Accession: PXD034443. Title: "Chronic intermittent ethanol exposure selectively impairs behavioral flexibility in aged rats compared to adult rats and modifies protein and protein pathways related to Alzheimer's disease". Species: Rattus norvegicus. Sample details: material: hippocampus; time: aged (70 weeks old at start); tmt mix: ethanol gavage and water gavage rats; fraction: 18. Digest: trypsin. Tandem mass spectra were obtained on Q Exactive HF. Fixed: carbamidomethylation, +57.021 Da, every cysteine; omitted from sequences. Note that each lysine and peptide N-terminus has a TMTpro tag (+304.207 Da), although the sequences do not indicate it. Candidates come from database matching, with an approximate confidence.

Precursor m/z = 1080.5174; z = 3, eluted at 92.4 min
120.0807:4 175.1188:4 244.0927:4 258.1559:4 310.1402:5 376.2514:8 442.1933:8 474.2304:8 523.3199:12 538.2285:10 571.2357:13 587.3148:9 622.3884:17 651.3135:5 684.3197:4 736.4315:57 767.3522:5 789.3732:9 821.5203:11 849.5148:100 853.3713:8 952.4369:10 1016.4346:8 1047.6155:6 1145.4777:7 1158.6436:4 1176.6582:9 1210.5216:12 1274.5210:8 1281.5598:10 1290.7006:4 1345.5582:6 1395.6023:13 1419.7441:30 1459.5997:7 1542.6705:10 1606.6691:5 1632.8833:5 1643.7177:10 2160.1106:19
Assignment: AFVNLPTENELTFNAEEYSDISEM[Oxidation]R 99%
Mods: oxidation on M24 | Elemental formula: C135[13C]7H216N32[15N]2O50S | Explained intensity: 93% | Bonds covered: 19 of 24 | From protein: Nck-associated protein 1 (Nckap1, P55161) | Position in protein: 813-837 | Order not fixed by the main ion series: P6-T7, L11-T12, S19-D20, S22-M24
Identified fragments:
* 120.0807 = immonium F
* 175.1188 = y1
* 244.0927 = int(EN)
* 258.1559 = y2-CH4SO
* 376.2514 = b1
* 442.1933 = int(PTEN)
* 474.2304 = y4-CH4SO
* 523.3199 = b2
* 538.2285 = y4
* 571.2357 = int(PTENE)
* 587.3148 = y5-CH4SO
* 622.3884 = b3
* 651.3135 = y5
* 684.3197 = int(PTENEL)
* 736.4315 = b4
* 789.3732 = y7-CH4SO
* 821.5203 = a5
* 849.5148 = b5
* 853.3713 = y7
* 952.4369 = y8-CH4SO
* 1016.4346 = y8
* 1047.6155 = b7
* 1145.4777 = y9
* 1158.6436 = b8-H2O
* 1176.6582 = b8
* 1210.5216 = y10-CH4SO
* 1274.5210 = y10
* 1281.5598 = y11-CH4SO
* 1290.7006 = b9
* 1345.5582 = y11
* 1395.6023 = y12-CH4SO
* 1419.7441 = b10
* 1459.5997 = y12
* 1542.6705 = y13-CH4SO
* 1606.6691 = y13
* 1643.7177 = y14-CH4SO